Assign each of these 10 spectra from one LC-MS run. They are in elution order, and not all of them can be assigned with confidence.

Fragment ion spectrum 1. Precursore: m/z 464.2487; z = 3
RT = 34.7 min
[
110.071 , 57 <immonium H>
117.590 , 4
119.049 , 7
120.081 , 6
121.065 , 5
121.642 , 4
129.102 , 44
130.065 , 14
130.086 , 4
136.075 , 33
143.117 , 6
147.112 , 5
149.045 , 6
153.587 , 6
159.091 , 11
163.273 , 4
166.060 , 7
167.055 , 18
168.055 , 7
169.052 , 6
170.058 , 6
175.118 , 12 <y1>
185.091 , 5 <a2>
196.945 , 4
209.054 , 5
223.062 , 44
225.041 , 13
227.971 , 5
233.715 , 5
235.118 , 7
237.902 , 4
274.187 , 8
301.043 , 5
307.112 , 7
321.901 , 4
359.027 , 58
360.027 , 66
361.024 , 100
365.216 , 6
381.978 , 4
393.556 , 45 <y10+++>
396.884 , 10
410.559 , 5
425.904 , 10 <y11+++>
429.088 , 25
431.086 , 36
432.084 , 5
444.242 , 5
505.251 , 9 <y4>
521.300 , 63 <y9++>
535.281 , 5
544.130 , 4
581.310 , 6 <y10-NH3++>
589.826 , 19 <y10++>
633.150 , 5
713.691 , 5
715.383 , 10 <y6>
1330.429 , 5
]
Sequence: DPHGLRPLC(cam)LGR (prob. 0.90)
Intensity explained: 26%
Backbone bonds with an ion: 6 of 11
Protein's organism: Nitrospira moscoviensis
Order taken from the database: G4-R6, P7-L8, C9-G11

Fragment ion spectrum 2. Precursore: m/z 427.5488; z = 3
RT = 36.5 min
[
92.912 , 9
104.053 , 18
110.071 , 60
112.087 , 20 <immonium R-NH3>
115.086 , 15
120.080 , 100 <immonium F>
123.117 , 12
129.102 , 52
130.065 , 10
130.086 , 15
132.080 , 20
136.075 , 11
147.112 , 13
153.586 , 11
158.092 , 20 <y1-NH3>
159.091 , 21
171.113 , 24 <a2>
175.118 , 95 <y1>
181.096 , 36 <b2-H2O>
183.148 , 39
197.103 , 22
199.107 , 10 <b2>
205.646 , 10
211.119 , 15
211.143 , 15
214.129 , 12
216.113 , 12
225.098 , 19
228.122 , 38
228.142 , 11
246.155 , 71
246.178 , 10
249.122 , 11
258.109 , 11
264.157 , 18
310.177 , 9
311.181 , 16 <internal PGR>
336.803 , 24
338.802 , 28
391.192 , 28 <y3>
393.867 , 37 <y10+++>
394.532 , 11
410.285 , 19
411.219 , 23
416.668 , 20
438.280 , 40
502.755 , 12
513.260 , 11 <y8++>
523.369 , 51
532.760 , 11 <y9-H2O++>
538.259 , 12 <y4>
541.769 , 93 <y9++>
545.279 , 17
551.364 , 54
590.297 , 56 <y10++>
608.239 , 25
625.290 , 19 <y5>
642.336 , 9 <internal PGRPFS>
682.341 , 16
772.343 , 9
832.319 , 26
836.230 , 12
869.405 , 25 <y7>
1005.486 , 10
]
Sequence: TPGRPFSFTDR (prob. 0.99)
Intensity explained: 39%
Backbone bonds with an ion: 8 of 10
Protein's organism: Nitrospira moscoviensis
Order taken from the database: P5-F6, T9-D10

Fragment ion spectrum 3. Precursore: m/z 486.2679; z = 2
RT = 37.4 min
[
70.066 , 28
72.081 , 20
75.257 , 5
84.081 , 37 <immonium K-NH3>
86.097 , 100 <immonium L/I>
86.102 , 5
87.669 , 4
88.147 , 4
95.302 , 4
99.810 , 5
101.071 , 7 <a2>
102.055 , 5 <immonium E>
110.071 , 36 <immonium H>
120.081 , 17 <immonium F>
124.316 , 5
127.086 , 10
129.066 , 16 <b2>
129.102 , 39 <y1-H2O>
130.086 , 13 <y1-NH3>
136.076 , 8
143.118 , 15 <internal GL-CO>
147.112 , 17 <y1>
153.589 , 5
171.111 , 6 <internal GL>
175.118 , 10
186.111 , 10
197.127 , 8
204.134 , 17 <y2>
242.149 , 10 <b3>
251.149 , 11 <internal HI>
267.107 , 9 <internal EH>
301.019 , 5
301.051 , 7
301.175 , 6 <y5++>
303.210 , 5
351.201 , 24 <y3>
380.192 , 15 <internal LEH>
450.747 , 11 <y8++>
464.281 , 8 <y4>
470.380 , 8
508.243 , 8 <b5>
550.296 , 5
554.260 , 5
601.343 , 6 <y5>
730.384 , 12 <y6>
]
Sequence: AGLEHIFGK (prob. 0.99)
Intensity explained: 73%
Backbone bonds with an ion: 8 of 8
Protein's organism: Nitrospira moscoviensis
Order taken from the database: none

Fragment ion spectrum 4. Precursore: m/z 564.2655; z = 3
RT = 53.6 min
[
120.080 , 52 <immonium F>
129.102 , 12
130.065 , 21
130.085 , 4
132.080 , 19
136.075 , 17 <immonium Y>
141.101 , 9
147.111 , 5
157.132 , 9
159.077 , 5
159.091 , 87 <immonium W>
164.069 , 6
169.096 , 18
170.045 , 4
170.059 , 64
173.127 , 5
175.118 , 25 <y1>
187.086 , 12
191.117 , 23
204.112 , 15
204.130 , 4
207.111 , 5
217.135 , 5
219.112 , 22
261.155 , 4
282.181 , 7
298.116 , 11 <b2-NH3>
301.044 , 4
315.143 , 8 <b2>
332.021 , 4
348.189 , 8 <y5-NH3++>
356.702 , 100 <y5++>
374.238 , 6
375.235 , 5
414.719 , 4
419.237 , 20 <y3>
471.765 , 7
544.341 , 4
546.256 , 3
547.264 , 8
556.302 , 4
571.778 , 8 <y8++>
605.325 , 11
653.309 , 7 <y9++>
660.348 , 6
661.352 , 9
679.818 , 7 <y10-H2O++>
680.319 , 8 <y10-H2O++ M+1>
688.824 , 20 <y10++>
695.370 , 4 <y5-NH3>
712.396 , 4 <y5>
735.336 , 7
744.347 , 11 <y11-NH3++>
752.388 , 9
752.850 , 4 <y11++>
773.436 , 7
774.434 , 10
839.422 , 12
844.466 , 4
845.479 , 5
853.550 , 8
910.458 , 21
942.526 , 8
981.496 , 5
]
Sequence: WQAYWEDHRPFR (prob. 0.99)
Intensity explained: 47%
Backbone bonds with an ion: 7 of 11
Protein's organism: Nitrospira moscoviensis
Order taken from the database: W5-D7, H8-R9, P10-F11

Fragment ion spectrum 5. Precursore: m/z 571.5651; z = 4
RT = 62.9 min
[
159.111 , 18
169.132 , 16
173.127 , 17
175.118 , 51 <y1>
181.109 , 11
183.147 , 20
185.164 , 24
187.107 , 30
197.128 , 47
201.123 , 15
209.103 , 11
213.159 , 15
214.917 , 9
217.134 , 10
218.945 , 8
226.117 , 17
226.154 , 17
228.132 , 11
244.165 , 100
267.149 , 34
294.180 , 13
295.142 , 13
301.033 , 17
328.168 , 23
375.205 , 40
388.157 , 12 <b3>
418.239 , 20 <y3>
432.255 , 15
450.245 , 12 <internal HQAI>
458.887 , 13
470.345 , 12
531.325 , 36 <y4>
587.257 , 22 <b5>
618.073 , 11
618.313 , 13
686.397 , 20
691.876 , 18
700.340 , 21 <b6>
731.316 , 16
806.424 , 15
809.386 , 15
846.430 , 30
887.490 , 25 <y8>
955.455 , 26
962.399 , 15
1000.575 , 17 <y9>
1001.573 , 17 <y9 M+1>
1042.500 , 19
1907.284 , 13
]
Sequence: SYHQAILEVNKLDAAVLKDR (prob. 0.90)
Intensity explained: 23%
Backbone bonds with an ion: 8 of 19
Protein's organism: Nitrospira moscoviensis
Order taken from the database: S1-H3, Q4-A5, L7-K11, D13-V16, K18-D19

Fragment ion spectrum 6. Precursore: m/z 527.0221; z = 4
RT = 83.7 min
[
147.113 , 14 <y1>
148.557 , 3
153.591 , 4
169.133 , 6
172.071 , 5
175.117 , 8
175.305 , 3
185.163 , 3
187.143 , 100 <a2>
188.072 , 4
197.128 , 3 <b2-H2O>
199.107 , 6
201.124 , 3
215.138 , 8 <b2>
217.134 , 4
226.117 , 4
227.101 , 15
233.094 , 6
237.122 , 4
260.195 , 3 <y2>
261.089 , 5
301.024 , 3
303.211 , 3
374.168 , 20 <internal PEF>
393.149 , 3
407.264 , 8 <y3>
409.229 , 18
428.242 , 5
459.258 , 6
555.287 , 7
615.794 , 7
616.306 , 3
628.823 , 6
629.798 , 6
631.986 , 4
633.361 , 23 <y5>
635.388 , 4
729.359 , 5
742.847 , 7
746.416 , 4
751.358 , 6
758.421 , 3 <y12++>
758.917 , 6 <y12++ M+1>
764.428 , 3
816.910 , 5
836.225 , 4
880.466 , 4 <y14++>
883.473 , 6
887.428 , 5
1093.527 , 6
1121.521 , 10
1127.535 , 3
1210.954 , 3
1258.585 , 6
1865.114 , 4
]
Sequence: TIMEDIRLESFHPEFLK (prob. 0.90)
Intensity explained: 45%
Backbone bonds with an ion: 7 of 16
Protein's organism: Nitrospira moscoviensis
Order taken from the database: T1-I2, E4-D5, I6-H12, P13-E14

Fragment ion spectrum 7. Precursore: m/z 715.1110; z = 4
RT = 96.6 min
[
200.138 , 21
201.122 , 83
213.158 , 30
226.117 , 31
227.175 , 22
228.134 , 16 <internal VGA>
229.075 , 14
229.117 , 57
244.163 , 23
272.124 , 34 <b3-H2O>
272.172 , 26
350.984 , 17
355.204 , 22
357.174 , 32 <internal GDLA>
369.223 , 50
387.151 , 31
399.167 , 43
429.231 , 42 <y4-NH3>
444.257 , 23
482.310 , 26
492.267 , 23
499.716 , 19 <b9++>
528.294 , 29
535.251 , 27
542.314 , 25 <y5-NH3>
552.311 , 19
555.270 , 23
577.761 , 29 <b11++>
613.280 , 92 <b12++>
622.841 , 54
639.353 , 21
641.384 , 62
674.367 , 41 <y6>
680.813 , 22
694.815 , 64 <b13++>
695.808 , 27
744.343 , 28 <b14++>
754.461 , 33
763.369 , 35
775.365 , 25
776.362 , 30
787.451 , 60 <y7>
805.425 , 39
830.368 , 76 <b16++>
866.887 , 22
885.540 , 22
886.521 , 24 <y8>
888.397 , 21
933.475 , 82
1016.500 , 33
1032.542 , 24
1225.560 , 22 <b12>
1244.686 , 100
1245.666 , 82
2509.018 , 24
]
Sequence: TSTVHGHDYVGAYVGDLAQVIDLDAIK (prob. 0.90)
Intensity explained: 30%
Backbone bonds with an ion: 9 of 26
Protein's organism: Nitrospira moscoviensis
Order taken from the database: T1-Y9, V10-G11, G15-D16, L17-Q19, D22-K27

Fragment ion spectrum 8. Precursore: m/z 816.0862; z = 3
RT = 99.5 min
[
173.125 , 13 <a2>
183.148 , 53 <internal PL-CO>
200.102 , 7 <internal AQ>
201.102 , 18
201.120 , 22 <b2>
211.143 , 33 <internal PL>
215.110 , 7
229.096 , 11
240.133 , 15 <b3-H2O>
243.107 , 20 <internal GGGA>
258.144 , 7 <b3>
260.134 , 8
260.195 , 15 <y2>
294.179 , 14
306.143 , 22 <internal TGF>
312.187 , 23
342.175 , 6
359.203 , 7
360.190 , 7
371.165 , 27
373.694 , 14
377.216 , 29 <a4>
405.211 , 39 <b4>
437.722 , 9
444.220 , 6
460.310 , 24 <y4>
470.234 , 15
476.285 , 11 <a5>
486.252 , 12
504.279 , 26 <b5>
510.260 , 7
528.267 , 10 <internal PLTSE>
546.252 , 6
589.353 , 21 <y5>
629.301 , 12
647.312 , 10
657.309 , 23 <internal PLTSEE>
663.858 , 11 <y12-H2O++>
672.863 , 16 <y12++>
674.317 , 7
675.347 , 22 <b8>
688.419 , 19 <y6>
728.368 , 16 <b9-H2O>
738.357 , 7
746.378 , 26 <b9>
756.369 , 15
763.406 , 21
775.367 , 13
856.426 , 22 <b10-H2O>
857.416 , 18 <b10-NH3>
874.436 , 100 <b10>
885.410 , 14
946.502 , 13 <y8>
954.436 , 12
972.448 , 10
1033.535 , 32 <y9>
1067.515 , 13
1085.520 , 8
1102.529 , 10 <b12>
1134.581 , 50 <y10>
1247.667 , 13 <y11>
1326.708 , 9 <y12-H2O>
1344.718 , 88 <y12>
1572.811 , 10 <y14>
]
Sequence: VTGFVGGGAQPMPLTSEEVESLLK (prob. 0.99)
Intensity explained: 72%
Backbone bonds with an ion: 16 of 23
Protein's organism: Nitrospira moscoviensis
Order taken from the database: V1-T2, P11-M12, S21-L22, L23-K24

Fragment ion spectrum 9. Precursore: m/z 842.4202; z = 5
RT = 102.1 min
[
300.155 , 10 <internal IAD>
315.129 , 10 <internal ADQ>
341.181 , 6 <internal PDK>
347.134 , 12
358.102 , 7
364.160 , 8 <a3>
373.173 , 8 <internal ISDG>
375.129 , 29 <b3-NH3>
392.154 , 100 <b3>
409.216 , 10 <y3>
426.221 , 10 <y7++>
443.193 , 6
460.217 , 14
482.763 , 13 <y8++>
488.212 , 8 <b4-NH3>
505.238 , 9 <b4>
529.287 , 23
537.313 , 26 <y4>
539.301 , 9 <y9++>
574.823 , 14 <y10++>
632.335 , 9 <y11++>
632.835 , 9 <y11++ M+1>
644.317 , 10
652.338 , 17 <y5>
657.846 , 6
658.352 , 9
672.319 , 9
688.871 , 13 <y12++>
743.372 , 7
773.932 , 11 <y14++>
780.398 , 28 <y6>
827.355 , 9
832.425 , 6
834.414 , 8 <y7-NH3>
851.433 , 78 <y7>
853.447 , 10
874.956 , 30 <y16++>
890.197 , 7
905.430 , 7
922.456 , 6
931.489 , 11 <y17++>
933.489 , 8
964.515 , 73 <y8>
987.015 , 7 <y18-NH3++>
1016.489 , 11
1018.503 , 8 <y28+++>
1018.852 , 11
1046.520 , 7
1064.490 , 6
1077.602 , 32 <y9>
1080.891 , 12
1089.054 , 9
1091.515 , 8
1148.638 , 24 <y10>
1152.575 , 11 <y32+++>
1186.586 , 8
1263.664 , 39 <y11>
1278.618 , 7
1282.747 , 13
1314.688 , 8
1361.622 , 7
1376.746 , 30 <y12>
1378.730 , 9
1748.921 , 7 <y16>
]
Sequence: NNYLFTSESVTEGHPDKIADQISDGILDAIIAQDKFSR (prob. 0.90)
Intensity explained: 72%
Backbone bonds with an ion: 17 of 37
Protein's organism: Nitrospira moscoviensis
Order taken from the database: N1-Y3, F5-T6, S7-V10, T11-Q21, S23-D24, G25-I26, F36-R38

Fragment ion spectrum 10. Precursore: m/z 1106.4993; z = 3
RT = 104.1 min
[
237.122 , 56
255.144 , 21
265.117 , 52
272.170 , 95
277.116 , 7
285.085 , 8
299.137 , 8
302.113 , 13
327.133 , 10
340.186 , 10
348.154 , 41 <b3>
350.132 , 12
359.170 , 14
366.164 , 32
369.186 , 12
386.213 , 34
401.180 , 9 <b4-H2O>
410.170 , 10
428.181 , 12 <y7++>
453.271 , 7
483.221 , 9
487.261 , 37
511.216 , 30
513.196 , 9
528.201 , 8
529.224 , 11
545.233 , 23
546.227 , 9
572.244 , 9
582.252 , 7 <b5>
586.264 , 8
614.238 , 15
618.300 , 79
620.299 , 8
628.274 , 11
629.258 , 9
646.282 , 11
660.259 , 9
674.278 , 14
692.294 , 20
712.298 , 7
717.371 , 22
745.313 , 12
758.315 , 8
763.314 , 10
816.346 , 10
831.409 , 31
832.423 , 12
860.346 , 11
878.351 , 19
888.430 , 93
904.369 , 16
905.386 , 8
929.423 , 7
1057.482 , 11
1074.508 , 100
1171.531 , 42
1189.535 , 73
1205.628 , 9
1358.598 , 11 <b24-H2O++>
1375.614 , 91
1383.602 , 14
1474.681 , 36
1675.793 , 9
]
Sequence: YPSAYLDKPFTQQYASHDHNVGDVM(ox)FDR (prob. 0.60)

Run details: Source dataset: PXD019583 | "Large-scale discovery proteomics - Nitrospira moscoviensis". Sample from Nitrospira moscoviensis. The sample: run type: fraction series; strain: M-1; genome: NZ_CP011801.1; material: cells; medium: NOB mineral salts medium with nitrite; setting: membrane bioreactor, steady state; extract: soluble protein fraction, high pH reversed-phase fractionated; fraction: high pH fraction 6. Cleaved with trypsin. The experiment used Q Exactive as its mass spectrometer.